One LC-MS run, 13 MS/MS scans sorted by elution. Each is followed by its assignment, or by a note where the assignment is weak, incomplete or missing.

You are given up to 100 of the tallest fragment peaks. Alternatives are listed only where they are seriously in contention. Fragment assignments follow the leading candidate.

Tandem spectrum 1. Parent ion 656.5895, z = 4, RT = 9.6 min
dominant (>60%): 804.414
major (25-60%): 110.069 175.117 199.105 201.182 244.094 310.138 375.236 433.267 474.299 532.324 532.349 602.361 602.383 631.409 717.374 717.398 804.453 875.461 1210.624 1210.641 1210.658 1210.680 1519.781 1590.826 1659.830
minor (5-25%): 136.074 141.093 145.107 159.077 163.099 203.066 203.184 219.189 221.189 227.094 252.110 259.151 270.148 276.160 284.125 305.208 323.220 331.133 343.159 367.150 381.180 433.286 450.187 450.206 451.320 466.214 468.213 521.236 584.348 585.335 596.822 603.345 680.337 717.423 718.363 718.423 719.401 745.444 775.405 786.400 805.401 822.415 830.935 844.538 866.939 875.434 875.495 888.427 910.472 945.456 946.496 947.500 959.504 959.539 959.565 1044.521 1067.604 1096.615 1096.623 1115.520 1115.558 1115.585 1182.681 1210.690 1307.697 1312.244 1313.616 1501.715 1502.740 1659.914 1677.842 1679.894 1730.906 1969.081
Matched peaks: 110.069 (imm(H)), 159.077 (int(AS)), 175.117 (y1), 203.066 (int(SN[Deamidated])), 244.094 (int(N[Deamidated]Q)), 252.110 (int(HN)), 284.125 (int(PDA)), 310.138 (int(PPD)), 343.159 (int(N[Deamidated]QV)), 375.236 (y3), 381.180 (int(PPDA)), 433.267 (b1), 474.299 (y4), 532.349 (b2), 584.348 (y5-H2O), 585.335 (y5-NH3), 596.822 (b8-H2O 2+), 602.361 (y5), 631.409 (b3), 717.398 (y6), 745.444 (b4), 786.400 (y7-H2O), 804.414 (y7), 875.461 (y8), 910.472 (b15 2+), 945.456 (b16-NH3 2+), 946.496 (y9), 959.539 (b6), 1096.615 (b7), 1210.641 (b8), 1307.697 (b9), 1502.740 (b11-NH3), 1519.781 (b11), 1590.826 (b12), 1659.830 (b13-H2O), 1677.842 (b13), 1730.906 (b14-H2O)
Proposed peptide: [iTRAQ8plex]-QVVNVDHNPPDASAASN[Deamidated]QVVTR (confidence 0.95)
Modifications: an iTRAQ 8-plex tag on the N-terminus and deamidation on N17; Elemental formula: C103[13C]7H179N34[15N]O39; Monoisotopic mass: 2622.3305 Da; Mass error: -0.6 ppm; Bonds covered: 18 of 21; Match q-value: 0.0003

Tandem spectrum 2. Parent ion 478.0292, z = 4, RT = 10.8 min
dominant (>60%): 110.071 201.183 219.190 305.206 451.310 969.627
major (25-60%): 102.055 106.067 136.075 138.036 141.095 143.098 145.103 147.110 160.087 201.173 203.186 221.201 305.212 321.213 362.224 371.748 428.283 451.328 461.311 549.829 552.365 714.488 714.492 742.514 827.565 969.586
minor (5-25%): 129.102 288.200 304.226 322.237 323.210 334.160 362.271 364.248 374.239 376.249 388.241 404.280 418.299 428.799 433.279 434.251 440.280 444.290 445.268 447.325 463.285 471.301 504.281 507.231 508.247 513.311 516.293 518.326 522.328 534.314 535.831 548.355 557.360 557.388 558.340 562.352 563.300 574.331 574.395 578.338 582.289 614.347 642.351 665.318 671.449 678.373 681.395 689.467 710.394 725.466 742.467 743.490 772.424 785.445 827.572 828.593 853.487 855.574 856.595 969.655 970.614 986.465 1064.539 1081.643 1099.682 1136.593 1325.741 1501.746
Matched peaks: 102.055 (imm(E)), 305.212 (tag ion), 371.748 (b4 2+), 428.283 (b5 2+), 451.310 (y1), 461.311 (b1), 549.829 (b7 2+), 552.365 (y2), 557.360 (b2-NH3), 574.395 (b2), 614.347 (b8 2+), 671.449 (b3), 725.466 (b4-NH3), 827.572 (a5), 855.574 (b5), 969.627 (b6), 1081.643 (b7-NH3)
Proposed peptide: [iTRAQ8plex]-RIPAINEEETK[iTRAQ8plex] with an M+1 precursor (confidence 0.99)
Modifications: an iTRAQ 8-plex tag on the N-terminus and an iTRAQ 8-plex tag on K11; Elemental formula: C69[13C]14H142N22[15N]2O26; Monoisotopic mass: 1907.0937 Da; Bonds covered: 10 of 10; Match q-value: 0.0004

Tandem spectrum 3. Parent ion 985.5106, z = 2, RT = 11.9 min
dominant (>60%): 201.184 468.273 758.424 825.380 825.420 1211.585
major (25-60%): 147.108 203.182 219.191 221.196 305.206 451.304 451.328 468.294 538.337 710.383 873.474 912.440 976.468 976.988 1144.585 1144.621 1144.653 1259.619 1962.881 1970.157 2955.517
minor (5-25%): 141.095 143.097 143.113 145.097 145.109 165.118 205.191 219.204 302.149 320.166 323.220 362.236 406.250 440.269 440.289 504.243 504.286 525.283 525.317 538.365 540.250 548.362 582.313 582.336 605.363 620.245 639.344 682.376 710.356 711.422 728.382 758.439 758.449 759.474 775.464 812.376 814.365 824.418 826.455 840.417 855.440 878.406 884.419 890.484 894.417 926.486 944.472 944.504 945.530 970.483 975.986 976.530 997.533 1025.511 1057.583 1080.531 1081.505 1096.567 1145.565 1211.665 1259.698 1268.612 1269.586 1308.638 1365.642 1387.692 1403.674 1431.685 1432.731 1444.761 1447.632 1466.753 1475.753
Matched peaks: 440.289 (a1), 468.273 (b1), 582.313 (b3), 639.344 (b4), 710.383 (b5), 758.439 (y4), 825.420 (b6), 855.440 (y5-H2O), 873.474 (y5), 894.417 (b7-H2O), 912.440 (b7), 926.486 (y6-H2O), 944.504 (y6), 975.986 (parent-H2O 2+), 997.533 (a8), 1025.511 (b8), 1057.583 (y7), 1096.567 (b9), 1144.621 (y8), 1211.585 (b10), 1259.619 (y9), 1268.612 (b11), 1387.692 (y11), 1403.674 (a12), 1431.685 (b12)
Proposed peptide: [iTRAQ8plex]-YGGGAN[Deamidated]SLADGYSK[iTRAQ8plex] with an M+1 precursor (confidence 0.90)
Modifications: an iTRAQ 8-plex tag on the N-terminus, deamidation on N6 and an iTRAQ 8-plex tag on K14; Elemental formula: C72[13C]14H133N21[15N]2O29; Monoisotopic mass: 1968.0050 Da; Bonds covered: 11 of 13

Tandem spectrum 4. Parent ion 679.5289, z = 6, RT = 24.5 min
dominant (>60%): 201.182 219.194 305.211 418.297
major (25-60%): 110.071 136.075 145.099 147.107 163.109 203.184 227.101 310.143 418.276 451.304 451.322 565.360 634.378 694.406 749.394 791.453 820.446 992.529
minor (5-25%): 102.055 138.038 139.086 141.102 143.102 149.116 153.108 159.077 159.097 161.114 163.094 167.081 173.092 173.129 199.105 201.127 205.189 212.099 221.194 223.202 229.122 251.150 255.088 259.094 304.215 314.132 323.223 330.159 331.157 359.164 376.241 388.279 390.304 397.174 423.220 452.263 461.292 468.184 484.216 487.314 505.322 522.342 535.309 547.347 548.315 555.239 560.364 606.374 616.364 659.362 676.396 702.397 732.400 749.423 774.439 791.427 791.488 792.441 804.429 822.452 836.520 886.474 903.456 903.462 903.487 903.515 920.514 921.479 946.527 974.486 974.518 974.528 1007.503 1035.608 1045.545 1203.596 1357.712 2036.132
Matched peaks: 102.055 (imm(E)), 305.211 (tag ion), 390.304 (a1), 418.297 (b1), 451.322 (y1), 487.314 (b2-H2O), 505.322 (b2), 565.360 (y2), 606.374 (a3), 616.364 (b3-H2O), 634.378 (b3), 676.396 (y3-H2O), 694.406 (y3), 749.394 (b4), 774.439 (y4-NH3), 791.453 (y4), 792.441 (a5), 820.446 (b5), 903.462 (b6-H2O), 920.514 (y5), 921.479 (b6), 974.518 (b7-H2O), 992.529 (b7), 1045.545 (b8-H2O), 1203.596 (b10-H2O)
Proposed peptide: [iTRAQ8plex]-LSEN[Deamidated]ATAAASIEVENK[iTRAQ8plex]PSETSAIASAEPENK[iTRAQ8plex] (confidence 0.90)
Modifications: an iTRAQ 8-plex tag on the N-terminus, deamidation on N4, an iTRAQ 8-plex tag on K16 and an iTRAQ 8-plex tag on K31; Elemental formula: C152[13C]21H287N44[15N]3O64; Monoisotopic mass: 4071.1264 Da; Mass error: +0.8 ppm; Bonds covered: 12 of 30; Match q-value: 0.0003; From protein: HMA domain-containing protein (Ahy_B02g059710, A0A445AH09); Protein positions: 83-113

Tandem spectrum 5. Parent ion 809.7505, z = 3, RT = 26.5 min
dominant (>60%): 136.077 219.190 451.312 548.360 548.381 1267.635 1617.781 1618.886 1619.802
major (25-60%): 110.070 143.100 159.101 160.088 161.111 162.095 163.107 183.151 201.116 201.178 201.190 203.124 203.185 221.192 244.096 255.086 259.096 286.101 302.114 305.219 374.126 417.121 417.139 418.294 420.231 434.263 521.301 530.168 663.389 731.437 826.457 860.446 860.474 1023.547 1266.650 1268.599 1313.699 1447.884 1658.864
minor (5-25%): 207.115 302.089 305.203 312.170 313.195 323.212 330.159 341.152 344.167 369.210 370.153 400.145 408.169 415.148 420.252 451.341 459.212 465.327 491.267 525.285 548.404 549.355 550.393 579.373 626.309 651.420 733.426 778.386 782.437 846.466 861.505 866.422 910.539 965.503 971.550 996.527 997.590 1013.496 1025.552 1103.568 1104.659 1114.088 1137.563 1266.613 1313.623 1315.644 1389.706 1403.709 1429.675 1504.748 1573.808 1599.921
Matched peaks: 136.077 (imm(Y)), 434.263 (b1), 451.312 (y1), 548.381 (y2), 663.389 (y3), 731.437 (b4), 826.457 (y4), 860.474 (b5), 1023.547 (b6), 1137.563 (b7), 1266.613 (b8), 1429.675 (b9)
Proposed peptide: [iTRAQ8plex]-ESPLEYNEYAVYDPK[iTRAQ8plex] with an M+2 precursor (confidence 0.99)
Modifications: an iTRAQ 8-plex tag on the N-terminus and an iTRAQ 8-plex tag on K15; Elemental formula: C97[13C]14H165N23[15N]2O35; Monoisotopic mass: 2424.2310 Da; Bonds covered: 11 of 14; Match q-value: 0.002; From protein: Poly [ADP-ribose] polymerase (Ahy_A03g017030, A0A445E5A9); Protein positions: 769-783

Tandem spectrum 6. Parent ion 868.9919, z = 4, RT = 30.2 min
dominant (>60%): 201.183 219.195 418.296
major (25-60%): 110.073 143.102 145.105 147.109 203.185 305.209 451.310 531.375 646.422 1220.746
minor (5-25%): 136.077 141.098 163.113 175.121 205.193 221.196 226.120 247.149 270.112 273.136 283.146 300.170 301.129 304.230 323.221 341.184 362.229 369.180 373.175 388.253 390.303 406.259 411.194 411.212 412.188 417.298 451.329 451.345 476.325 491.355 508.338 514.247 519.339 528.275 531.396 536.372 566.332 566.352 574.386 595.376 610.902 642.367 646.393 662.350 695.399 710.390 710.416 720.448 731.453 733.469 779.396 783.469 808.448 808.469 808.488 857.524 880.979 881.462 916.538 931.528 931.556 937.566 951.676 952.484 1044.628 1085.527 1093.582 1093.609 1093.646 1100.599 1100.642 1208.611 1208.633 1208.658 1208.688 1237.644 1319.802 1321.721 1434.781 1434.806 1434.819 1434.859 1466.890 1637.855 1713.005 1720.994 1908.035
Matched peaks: 110.073 (imm(H)), 136.077 (imm(Y)), 305.209 (tag ion), 406.259 (b1), 451.310 (y1), 476.325 (b3 2+), 491.355 (a2), 508.338 (y2), 519.339 (b2), 595.376 (y3), 710.390 (y4), 783.469 (b9 2+), 880.979 (y13 2+), 1100.599 (y7), 1220.746 (b6), 1237.644 (y8), 1319.802 (b7), 1466.890 (b8), 1713.005 (b10)
Proposed peptide: [iTRAQ8plex]-TLK[iTRAQ8plex]PGDVFVFPQGQLHYQVN[Deamidated]SGK[iTRAQ8plex] (confidence 0.75); alternatively [iTRAQ8plex]-TLK[iTRAQ8plex]PGDVFVFPQGQLHYQ[Deamidated]VNSGK[iTRAQ8plex] (confidence 0.20)
Same sequence; the site is what is uncertain.
From protein: Germin-like protein (Ahy_A09g045604, A0A445BMQ6); Protein positions: 137-159

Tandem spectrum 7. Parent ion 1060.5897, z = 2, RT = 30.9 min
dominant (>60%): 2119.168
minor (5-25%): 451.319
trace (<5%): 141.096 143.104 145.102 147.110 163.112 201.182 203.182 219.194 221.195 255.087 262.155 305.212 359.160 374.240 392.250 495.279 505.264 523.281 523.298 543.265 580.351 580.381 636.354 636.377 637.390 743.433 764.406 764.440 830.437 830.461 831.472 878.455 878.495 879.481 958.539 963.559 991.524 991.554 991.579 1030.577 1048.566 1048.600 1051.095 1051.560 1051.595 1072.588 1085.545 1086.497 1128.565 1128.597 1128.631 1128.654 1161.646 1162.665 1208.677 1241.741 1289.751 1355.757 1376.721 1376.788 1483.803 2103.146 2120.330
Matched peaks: 305.212 (tag ion), 392.250 (b1), 451.319 (y1), 523.281 (b2), 580.351 (y2), 636.377 (b3), 743.433 (y3), 764.440 (b4), 830.461 (y4), 831.472 (y4 iso1), 878.455 (b5), 963.559 (a6), 991.554 (b6), 1030.577 (b7-H2O), 1048.566 (b7), 1051.095 (parent-H2O 2+), 1051.560 (parent-NH3 2+), 1051.595 (parent-H2O 2+ iso1), 1128.631 (y7), 1161.646 (b8), 1355.757 (y9), 1483.803 (y10), 2119.168 (parent)
Proposed peptide: [iTRAQ8plex]-SMLQNLGLQSYEK[iTRAQ8plex] with an M+1 precursor (confidence 0.99)
Modifications: an iTRAQ 8-plex tag on the N-terminus and an iTRAQ 8-plex tag on K13; Elemental formula: C79[13C]14H155N23[15N]2O28S; Monoisotopic mass: 2118.1604 Da; Bonds covered: 12 of 12; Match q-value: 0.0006

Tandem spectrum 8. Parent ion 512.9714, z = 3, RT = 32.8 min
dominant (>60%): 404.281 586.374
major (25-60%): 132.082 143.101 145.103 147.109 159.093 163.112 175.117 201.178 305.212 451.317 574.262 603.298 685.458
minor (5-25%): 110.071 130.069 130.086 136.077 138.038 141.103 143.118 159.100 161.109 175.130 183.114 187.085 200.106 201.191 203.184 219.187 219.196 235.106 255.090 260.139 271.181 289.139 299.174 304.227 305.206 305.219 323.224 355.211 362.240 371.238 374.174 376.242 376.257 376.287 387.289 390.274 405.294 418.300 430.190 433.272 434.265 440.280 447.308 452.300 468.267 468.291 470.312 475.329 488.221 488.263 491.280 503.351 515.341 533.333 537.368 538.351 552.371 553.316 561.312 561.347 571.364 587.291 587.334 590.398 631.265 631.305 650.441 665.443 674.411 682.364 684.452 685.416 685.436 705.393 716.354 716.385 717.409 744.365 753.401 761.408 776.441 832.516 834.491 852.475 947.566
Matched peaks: 136.077 (imm(Y)), 175.117 (y1), 305.212 (tag ion), 371.238 (y3), 440.280 (a1), 468.267 (b1), 470.312 (y4), 571.364 (y5), 682.364 (b3), 684.452 (y6), 685.458 (y6 iso1), 753.401 (b4), 852.475 (b5), 947.566 (b6-H2O)
Proposed peptide: [iTRAQ8plex]-YVDAVLTVPVR with an M+1 precursor (confidence 0.75)

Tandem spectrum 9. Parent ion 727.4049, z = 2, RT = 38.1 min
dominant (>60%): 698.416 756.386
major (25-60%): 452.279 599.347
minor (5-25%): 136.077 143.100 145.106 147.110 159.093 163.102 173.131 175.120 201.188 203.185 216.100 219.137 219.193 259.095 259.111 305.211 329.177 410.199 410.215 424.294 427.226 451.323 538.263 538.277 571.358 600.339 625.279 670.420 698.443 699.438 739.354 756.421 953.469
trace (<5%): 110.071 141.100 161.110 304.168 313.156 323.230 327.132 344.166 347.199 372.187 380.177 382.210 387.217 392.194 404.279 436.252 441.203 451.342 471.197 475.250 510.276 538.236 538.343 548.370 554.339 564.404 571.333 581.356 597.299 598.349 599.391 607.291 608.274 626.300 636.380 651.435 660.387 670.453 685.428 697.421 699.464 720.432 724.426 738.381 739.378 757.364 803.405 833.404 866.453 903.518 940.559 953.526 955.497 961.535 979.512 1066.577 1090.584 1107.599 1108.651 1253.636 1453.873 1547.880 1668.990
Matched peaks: 216.100 (int(SQ)), 219.137 (y2), 305.211 (tag ion), 329.177 (y3-H2O), 410.199 (int(PPSQ)), 452.279 (b1), 475.250 (y4), 538.263 (int(PPSQQ)), 571.358 (a2), 599.347 (b2), 670.420 (a3), 698.416 (b3), 738.381 (y7-H2O), 739.354 (y7-NH3), 756.386 (y7), 961.535 (b6-H2O), 1090.584 (b7-NH3)
Proposed peptide: [iTRAQ8plex]-FFVPPSQQSL (confidence 0.98)
Modifications: an iTRAQ 8-plex tag on the N-terminus; Elemental formula: C62[13C]7H104N15[15N]O18; Monoisotopic mass: 1452.7920 Da; Mass error: +2.3 ppm; Bonds covered: 5 of 9; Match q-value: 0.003; Cleavage: one end was not made by the enzyme

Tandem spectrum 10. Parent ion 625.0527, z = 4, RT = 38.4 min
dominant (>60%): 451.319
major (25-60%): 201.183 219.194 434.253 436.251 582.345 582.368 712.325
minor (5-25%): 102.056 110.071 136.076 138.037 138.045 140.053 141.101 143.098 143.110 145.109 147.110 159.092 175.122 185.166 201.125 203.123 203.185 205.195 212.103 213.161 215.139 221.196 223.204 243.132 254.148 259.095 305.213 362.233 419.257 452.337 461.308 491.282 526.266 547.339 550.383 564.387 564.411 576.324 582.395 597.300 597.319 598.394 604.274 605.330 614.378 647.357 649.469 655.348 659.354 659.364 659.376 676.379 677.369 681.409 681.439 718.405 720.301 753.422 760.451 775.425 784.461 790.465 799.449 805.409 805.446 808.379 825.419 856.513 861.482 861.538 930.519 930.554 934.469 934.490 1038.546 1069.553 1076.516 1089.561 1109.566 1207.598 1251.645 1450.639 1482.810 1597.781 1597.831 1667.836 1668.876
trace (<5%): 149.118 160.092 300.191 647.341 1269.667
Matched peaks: 102.056 (imm(E)), 110.071 (imm(H)), 136.076 (imm(Y)), 175.122 (y1), 305.213 (tag ion), 434.253 (b1), 526.266 (y4), 547.339 (b2), 597.300 (y5), 604.274 (y11 2+), 676.379 (b3), 712.325 (y6), 805.409 (b4), 808.379 (y7-NH3), 825.419 (y7), 934.469 (b5), 1076.516 (y10), 1450.639 (y13)
Proposed peptide: [iTRAQ8plex]-ELEEEIENMGGHLN[Deamidated]AYTSR (confidence 0.99)
Modifications: an iTRAQ 8-plex tag on the N-terminus and deamidation on N14; Elemental formula: C98[13C]7H165N28[15N]O39S; Monoisotopic mass: 2496.1745 Da; Mass error: +2.9 ppm; Bonds covered: 13 of 18; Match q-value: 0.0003

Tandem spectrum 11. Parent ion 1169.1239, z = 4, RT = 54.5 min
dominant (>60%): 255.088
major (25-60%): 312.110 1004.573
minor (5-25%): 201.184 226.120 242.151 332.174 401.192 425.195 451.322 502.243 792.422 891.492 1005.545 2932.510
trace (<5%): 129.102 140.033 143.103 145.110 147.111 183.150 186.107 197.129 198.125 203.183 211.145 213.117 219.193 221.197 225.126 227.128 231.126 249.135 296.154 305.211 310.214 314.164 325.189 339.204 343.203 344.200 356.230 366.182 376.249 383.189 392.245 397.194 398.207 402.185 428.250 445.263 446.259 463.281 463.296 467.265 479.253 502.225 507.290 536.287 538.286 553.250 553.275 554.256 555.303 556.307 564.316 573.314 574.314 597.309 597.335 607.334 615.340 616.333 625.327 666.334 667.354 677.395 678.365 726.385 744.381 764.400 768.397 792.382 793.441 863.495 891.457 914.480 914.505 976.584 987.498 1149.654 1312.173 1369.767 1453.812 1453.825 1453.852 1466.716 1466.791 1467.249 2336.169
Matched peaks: 305.211 (tag ion), 392.245 (b1), 445.263 (b2-H2O), 451.322 (y1), 463.281 (b2), 678.365 (b4), 792.422 (b5), 863.495 (a6), 891.492 (b6), 914.480 (y13-NH3 2+), 1004.573 (b7), 1453.812 (b11-NH3), 1453.825 (y10), 2336.169 (y17)
Proposed peptide: [iTRAQ8plex]-SASQNVIPQLQSALPLVGQTEFNTFEDVRDLYEGGIK[iTRAQ8plex] with an M+1 precursor (confidence 0.55); alternatively [iTRAQ8plex]-SASQNVIPQLQSALPLVGQTEFN[Deamidated]TFEDVRDLYEGGIK[iTRAQ8plex] (confidence 0.15); alternatively [iTRAQ8plex]-SASQNVIPQLQSALPLVGQ[Deamidated]TEFNTFEDVRDLYEGGIK[iTRAQ8plex] (confidence 0.10); alternatively [iTRAQ8plex]-SASQNVIPQLQ[Deamidated]SALPLVGQTEFNTFEDVRDLYEGGIK[iTRAQ8plex] (confidence 0.05)
The 1 Da shift has two readings: isotope or deamidation.
From protein: Lipoxygenase (Ahy_B09g095845, A0A444XH89); Protein positions: 289-325

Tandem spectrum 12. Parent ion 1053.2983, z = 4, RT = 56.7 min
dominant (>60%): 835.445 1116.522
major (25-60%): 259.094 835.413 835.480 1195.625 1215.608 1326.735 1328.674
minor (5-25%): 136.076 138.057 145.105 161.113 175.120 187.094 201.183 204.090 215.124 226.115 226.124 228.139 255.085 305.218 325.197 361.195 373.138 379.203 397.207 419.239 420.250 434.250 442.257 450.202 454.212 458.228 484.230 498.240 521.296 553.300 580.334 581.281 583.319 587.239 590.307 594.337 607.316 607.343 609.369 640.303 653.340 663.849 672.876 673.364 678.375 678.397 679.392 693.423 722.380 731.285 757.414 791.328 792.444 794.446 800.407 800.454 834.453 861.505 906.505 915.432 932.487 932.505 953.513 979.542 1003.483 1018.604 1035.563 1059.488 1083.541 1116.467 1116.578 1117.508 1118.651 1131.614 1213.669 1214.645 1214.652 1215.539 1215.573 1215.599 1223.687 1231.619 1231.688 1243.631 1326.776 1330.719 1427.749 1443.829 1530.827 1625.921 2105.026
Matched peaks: 136.076 (imm(Y)), 175.120 (y1), 397.207 (int(PPTT)), 419.239 (y3), 434.250 (b1), 458.228 (y7 2+), 521.296 (b2), 580.334 (a3), 590.307 (b3-H2O), 653.340 (y5), 800.407 (y6), 835.445 (b5), 915.432 (y7), 932.505 (b6), 1059.488 (y9), 1116.522 (y10), 1215.573 (y11), 1326.735 (b10-H2O), 1328.674 (y12), 1427.749 (y13), 1530.827 (b12), 1625.921 (b13-H2O)
Proposed peptide: [iTRAQ8plex]-ESSLNPPTTIVSIALGSNDVQEPQVLVGGSDFYAFPR with an M+1 precursor (confidence 0.80); alternatively [iTRAQ8plex]-ESSLNPPTTIVSIALGSN[Deamidated]DVQEPQVLVGGSDFYAFPR (confidence 0.05)
The 1 Da shift has two readings: isotope or deamidation.

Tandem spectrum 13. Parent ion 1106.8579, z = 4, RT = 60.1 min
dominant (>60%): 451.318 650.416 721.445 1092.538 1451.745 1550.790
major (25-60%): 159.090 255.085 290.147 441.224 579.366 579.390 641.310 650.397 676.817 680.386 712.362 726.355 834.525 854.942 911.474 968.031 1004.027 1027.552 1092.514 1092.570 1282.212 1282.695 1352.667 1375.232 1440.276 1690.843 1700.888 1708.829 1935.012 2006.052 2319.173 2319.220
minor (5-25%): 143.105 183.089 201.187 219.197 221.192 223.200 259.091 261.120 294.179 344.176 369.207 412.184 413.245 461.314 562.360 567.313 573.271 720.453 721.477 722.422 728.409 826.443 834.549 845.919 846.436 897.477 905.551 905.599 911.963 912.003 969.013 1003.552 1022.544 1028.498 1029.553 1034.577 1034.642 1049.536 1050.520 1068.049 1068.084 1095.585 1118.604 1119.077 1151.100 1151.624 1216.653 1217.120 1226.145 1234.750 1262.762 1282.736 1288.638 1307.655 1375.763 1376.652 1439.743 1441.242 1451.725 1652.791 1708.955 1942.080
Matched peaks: 159.090 (imm(W)), 451.318 (y1), 461.314 (b1), 562.360 (y2-NH3), 579.366 (y2), 641.310 (int(PTLEAE)), 650.416 (y3), 721.445 (y4), 726.355 (b10 2+), 834.525 (y5), 845.919 (b13-H2O 2+), 846.436 (b13-NH3 2+), 854.942 (b13 2+), 911.474 (b14 2+), 968.031 (b15 2+), 1003.552 (b16 2+), 1068.049 (b17 2+), 1092.538 (b7), 1118.604 (b18 2+), 1216.653 (b20-H2O 2+), 1217.120 (b20-NH3 2+), 1282.212 (b21 2+), 1352.667 (b9), 1375.232 (b22 2+), 1439.743 (b23 2+), 1451.725 (b10), 1550.790 (b11), 1690.843 (b13-H2O), 1708.829 (b13), 1935.012 (b15), 2006.052 (b16), 2319.173 (b19-H2O)
Proposed peptide: [iTRAQ8plex]-RPASNM[Oxidation]DPYVVTGLLAETTLLWEPTLEAEALAAQK[iTRAQ8plex] with an M+1 precursor (confidence 0.98)
Modifications: an iTRAQ 8-plex tag on the N-terminus, oxidation on M6 and an iTRAQ 8-plex tag on K35; Elemental formula: C184[13C]14H320N48[15N]2O61S; Monoisotopic mass: 4422.3606 Da; Bonds covered: 19 of 34; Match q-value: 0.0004

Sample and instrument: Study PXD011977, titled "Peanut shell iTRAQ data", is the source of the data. The sample comes from Arachis hypogaea. Sample conditions: run type: fraction series; material: shell; extract: high-pH reversed-phase peptide fraction; itraq channels: mixed treatment conditions. Protease for the digest: trypsin. These spectra were measured on TripleTOF 5600.